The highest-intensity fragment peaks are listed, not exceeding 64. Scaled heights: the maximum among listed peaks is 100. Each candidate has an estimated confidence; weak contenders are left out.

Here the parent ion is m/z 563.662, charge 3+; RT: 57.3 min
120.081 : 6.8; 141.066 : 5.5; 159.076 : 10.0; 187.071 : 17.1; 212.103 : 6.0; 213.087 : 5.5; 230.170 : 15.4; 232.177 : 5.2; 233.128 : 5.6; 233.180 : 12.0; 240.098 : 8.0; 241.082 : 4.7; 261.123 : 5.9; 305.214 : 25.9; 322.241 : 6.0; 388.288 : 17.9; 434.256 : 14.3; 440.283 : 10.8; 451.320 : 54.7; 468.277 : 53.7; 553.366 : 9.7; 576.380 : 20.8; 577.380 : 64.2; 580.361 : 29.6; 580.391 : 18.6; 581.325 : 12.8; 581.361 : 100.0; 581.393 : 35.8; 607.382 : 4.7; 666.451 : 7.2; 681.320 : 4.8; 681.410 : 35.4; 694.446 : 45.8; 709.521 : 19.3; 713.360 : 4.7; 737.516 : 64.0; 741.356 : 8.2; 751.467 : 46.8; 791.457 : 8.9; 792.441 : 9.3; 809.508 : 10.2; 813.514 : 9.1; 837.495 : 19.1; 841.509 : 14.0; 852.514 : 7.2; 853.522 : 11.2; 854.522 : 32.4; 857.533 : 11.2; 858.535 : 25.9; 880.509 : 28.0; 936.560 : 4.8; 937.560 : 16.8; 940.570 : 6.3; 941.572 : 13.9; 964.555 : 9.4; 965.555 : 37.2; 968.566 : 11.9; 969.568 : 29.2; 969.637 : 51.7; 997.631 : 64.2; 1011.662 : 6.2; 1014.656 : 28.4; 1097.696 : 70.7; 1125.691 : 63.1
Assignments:
m/z 451.320: y1 +K(tmtpro)
m/z 580.361: y2 +E
m/z 681.410: y3 +T
m/z 468.277: b1 +(tmtpro)-Y
m/z 581.361: b2 +L
m/z 694.446: b3 +I
m/z 751.467: b4 +G
m/z 880.509: b5 +E
m/z 791.457: y4-H2O
m/z 792.441: y4-NH3
m/z 440.283: a1
m/z 553.366: a2
m/z 666.451: a3
m/z 852.514: a5
m/z 305.214: tag ion
Putative peptide: (tmtpro)-YLIGEQTEK(tmtpro) (almost certain, 99%)
Mods: a TMTpro tag on the N-terminus and a TMTpro tag on K9
Formula: C64[13C]14H127N13[15N]4O23
Monoisotopic mass: 1687.9642 Da
Share of listed intensity explained: 33%
Backbone bonds with an ion: 8 of 8

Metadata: Sampled organism(s): Rattus norvegicus. Sample conditions: material: hippocampus; time: aged (70 weeks old at start); tmt mix: ethanol gavage and water gavage rats; fraction: 17. Proteolysis was carried out with trypsin. MS instrument: Q Exactive HF.